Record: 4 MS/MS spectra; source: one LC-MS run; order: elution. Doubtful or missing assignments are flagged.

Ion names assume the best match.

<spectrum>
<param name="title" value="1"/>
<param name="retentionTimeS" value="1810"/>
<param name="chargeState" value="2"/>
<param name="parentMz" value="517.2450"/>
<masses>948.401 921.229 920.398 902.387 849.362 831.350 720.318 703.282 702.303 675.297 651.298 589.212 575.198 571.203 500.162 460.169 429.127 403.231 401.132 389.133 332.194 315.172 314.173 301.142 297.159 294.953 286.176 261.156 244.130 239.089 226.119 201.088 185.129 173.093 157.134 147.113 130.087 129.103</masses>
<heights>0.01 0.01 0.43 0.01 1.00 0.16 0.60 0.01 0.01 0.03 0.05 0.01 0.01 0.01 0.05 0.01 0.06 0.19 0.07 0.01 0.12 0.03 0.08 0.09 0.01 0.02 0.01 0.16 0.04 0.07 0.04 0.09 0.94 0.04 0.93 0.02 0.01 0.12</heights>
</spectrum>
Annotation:
ion	m/z
y1	147.113
y1-H2O	129.103
y1-NH3	130.087
Possible identities:
- (ac)-AAEMEAELK, 60%

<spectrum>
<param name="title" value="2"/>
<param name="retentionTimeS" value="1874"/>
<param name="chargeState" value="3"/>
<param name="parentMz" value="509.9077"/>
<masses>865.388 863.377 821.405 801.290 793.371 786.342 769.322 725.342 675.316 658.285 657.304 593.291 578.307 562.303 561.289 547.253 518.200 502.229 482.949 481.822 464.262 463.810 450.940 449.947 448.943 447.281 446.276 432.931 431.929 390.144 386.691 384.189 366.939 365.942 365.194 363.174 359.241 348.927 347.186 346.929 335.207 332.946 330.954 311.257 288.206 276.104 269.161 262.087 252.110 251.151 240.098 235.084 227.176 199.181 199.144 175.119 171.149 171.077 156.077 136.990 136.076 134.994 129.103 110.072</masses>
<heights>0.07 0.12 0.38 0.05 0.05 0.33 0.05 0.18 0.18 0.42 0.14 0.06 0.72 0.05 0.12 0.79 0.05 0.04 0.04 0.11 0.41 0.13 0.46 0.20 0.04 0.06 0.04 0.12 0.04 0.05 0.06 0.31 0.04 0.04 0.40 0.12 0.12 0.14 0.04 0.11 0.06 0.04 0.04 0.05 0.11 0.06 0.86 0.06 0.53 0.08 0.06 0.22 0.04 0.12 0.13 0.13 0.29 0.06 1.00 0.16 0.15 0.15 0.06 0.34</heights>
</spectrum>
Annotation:
ion	m/z
y1	156.077
y2	269.161
y3	384.189
y4	547.253
y5	675.316
b2	252.110
b3	365.194
b4	464.262
b5	578.307
b6	725.342
b6++	363.174
y2-H2O	251.151
y5-H2O	657.304
y5-NH3	658.285
y6-NH3	786.342
b2-NH3	235.084
b3-H2O	347.186
int. NM(ox)	262.087
int. M(ox)Q	276.104
int. NM(ox)Q	390.144
Imm-H	110.072
Imm-Y	136.076
Possible identities:
- NHLVNM(ox)QQYDLH, 99%
Monoisotopic mass: 1526.6936 Da | Error: +5.0 ppm | Share of listed intensity explained: 63% | From protein: CCR4-NOT transcription complex subunit 1 (CNOT1, A5YKK6) | Protein positions: 1734-1745

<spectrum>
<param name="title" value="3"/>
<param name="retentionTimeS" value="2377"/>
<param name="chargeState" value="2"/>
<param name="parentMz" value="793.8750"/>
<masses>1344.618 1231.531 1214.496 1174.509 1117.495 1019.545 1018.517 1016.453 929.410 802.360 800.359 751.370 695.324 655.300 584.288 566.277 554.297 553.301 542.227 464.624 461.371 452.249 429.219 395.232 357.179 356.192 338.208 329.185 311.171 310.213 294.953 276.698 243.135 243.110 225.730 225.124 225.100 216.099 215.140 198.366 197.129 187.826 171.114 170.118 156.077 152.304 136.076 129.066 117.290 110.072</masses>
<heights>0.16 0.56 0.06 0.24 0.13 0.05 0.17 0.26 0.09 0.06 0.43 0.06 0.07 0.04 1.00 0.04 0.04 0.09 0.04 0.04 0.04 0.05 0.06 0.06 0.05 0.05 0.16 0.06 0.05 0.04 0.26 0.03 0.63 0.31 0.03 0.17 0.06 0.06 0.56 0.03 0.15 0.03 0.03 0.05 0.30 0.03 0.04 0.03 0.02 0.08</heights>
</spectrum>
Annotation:
ion	m/z
y1	156.077
y2	243.110
y3	356.192
y5	584.288
y7	800.359
y8	929.410
y9	1016.453
y10	1117.495
y11	1174.509
b2	243.135
b12	1231.531
b13	1344.618
y2-H2O	225.100
y5-H2O	566.277
y6-H2O	695.324
b2-H2O	225.124
b3-H2O	338.208
b4-H2O	395.232
b5-H2O	452.249
b6-H2O	553.301
a2	215.140
int. IG	171.114
int. GGT	216.099
int. IGGT	329.185
int. PMLS	429.219
Imm-H	110.072
Possible identities:
- EIIGGTSESEPMLSH, 99%
Monoisotopic mass: 1585.7294 Da | Error: +3.8 ppm | Share of listed intensity explained: 79% | From protein: ORC ubiquitin ligase 1 (OBI1, Q5W0B1) | Protein positions: 67-81

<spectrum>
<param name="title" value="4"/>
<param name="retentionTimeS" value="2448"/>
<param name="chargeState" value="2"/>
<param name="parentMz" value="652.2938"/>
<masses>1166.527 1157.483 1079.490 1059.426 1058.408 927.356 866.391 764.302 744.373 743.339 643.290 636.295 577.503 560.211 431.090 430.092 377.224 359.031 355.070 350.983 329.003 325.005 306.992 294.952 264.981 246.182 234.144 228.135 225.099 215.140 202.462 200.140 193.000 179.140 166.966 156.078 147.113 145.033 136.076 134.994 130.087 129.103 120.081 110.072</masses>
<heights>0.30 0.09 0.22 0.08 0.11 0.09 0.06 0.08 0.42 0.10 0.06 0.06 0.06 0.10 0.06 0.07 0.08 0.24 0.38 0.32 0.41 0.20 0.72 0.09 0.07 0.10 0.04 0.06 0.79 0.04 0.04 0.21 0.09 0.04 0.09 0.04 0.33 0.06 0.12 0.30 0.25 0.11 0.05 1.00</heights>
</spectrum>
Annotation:
ion	m/z
y1	147.113
y2	246.182
y3	377.224
y6	744.373
y9	1079.490
y10	1166.527
b2	225.099
b5	560.211
b7	764.302
b8	927.356
b9	1058.408
b10	1157.483
y1-H2O	129.103
y1-NH3	130.087
precursor-H2O++	643.290
Imm-H	110.072
Imm-F	120.081
Imm-Y	136.076
Possible identities:
- HSGYDFGYMVK, 99%
Monoisotopic mass: 1302.5703 Da | Error: +2.1 ppm | Share of listed intensity explained: 52% | From protein: CCR4-NOT transcription complex subunit 8 (CNOT8, Q9UFF9) | Protein positions: 157-167

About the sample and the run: Sampled organism(s): Homo sapiens. Fragmentation mode: HCD.